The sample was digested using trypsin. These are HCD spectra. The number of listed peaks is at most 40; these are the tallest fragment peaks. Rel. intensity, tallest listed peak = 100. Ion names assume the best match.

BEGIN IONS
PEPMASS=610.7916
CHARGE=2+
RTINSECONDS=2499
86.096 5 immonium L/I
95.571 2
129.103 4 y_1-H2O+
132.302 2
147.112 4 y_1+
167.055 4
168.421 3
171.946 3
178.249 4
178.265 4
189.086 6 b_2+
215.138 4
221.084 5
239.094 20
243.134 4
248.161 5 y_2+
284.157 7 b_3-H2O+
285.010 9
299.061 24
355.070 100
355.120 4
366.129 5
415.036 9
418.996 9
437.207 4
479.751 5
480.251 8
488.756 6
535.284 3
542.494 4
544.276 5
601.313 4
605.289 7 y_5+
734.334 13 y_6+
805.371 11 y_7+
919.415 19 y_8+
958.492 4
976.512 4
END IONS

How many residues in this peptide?
11 residues long.

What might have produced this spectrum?
STINAENENTK (99%)